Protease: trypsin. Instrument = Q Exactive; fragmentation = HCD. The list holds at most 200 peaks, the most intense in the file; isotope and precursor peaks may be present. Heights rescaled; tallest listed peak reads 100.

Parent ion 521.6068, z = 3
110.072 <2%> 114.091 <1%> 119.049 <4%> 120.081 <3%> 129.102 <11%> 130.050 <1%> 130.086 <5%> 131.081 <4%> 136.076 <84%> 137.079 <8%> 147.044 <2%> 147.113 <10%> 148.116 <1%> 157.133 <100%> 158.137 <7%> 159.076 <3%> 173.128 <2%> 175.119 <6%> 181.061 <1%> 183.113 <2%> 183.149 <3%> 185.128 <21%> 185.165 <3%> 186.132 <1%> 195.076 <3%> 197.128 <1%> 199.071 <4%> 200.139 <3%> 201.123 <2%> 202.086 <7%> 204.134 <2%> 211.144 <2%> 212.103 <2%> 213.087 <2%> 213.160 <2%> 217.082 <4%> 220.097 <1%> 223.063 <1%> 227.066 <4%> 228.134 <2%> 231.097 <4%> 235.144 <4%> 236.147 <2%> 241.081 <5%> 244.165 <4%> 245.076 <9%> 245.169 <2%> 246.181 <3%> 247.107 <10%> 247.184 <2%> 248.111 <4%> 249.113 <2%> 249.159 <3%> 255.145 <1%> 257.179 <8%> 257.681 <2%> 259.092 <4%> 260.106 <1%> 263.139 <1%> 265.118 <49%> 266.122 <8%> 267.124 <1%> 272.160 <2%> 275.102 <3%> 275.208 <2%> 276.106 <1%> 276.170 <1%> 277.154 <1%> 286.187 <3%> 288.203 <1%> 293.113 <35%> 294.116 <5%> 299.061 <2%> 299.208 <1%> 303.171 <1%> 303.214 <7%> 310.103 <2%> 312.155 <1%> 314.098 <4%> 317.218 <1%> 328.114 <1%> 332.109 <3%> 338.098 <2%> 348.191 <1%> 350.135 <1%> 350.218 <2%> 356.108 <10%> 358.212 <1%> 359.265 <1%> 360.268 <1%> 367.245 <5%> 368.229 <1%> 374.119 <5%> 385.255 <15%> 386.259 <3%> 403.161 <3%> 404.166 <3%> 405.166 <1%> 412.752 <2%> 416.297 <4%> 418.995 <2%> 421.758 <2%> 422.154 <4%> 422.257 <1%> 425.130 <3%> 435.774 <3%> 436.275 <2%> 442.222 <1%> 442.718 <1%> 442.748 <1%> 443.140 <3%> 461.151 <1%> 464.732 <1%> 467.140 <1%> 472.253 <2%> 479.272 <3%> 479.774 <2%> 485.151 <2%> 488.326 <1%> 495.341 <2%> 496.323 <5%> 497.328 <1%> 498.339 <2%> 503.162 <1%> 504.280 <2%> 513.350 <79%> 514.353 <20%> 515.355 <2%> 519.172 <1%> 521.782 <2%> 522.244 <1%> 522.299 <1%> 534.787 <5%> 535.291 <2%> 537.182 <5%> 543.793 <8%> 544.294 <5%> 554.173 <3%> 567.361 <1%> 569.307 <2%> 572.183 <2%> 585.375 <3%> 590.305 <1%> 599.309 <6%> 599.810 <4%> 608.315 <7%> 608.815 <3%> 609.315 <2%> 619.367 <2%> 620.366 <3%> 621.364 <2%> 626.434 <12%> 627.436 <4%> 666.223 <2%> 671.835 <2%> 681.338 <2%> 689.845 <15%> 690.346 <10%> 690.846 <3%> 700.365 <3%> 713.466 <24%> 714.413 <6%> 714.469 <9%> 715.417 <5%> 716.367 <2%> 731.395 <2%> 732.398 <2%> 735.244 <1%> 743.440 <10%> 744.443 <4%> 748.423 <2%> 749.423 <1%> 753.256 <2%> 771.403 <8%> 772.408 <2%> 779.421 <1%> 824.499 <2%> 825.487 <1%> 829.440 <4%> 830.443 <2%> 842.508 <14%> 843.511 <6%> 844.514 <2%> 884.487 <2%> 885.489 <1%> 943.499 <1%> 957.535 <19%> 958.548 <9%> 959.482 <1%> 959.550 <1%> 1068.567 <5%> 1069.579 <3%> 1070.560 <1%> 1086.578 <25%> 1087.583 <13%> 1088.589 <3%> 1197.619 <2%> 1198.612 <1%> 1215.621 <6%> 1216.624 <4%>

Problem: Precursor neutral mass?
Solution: (m/z − 1.00728) × 3 = 1561.799 Da.

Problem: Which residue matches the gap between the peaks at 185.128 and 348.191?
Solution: The step is 163.063; tyrosine (Y) has residue mass 163.063 and matches it.

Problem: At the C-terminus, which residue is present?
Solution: Lysine, symbol K.

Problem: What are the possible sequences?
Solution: AIYEEDESLPIRK, 0.99

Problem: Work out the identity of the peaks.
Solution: 129.102 -> y1-H2O, 130.086 -> y1-NH3, 136.076 -> imm. Y, 137.079 -> imm. Y 13C, 147.113 -> y1, 148.116 -> y1 13C, 157.133 -> a2, 158.137 -> a2 13C, 173.128 -> internal SL-CO, 183.113 -> internal SL-H2O, 183.149 -> internal LP-CO, 185.128 -> b2, 186.132 -> b2 13C, 199.071 -> internal ES-H2O, 200.139 -> y3-NH3^2, 201.123 -> internal SL, 211.144 -> internal LP, 217.082 -> internal ES, 227.066 -> internal ED-H2O, 231.097 -> internal EE-CO, 241.081 -> internal EE-H2O, 245.076 -> internal ED, 249.159 -> internal IY-CO, 257.179 -> y4^2, 257.681 -> y4^2 13C, 259.092 -> internal EE, 265.118 -> internal YE-CO, 266.122 -> internal YE-CO 13C, 267.124 -> internal YE-CO 13C2, 275.102 -> internal YE-H2O, 277.154 -> internal IY, 286.187 -> y2-NH3, 293.113 -> internal YE, 294.116 -> internal YE 13C, 303.214 -> y2, 314.098 -> internal DES-H2O, 332.109 -> internal DES, 348.191 -> b3, 356.108 -> internal EED-H2O, 367.245 -> internal PIR, 374.119 -> internal EED, 412.752 -> y7-H2O^2, 416.297 -> y3, 421.758 -> y7^2, 422.154 -> internal YEE, 422.257 -> y7^2 13C, 461.151 -> internal EDES, 479.272 -> y8^2, 479.774 -> y8^2 13C, 495.341 -> y4-H2O, 496.323 -> y4-NH3, 497.328 -> y4-NH3 13C, 503.162 -> internal EEDE, 513.350 -> y4, 514.353 -> y4 13C, 515.355 -> y4 13C2, 534.787 -> y9-H2O^2, 535.291 -> y9-H2O^2 13C, 537.182 -> internal YEED, 543.793 -> y9^2, 544.294 -> y9^2 13C, 599.309 -> y10-H2O^2, 599.810 -> y10-H2O^2 13C, 608.315 -> y10^2, 608.815 -> y10^2 13C, 609.315 -> y10^2 13C2, 626.434 -> y5, 627.436 -> y5 13C, 681.338 -> y11-NH3^2, 689.845 -> y11^2, 690.346 -> y11^2 13C, 690.846 -> y11^2 13C2, 713.466 -> y6, 714.469 -> y6 13C, 824.499 -> y7-H2O, 825.487 -> y7-NH3, 842.508 -> y7, 843.511 -> y7 13C, 844.514 -> y7 13C2, 957.535 -> y8, 1068.567 -> y9-H2O, 1069.579 -> y9-H2O 13C, 1086.578 -> y9, 1087.583 -> y9 13C, 1088.589 -> y9 13C2, 1197.619 -> y10-H2O, 1198.612 -> y10-H2O 13C, 1215.621 -> y10, 1216.624 -> y10 13C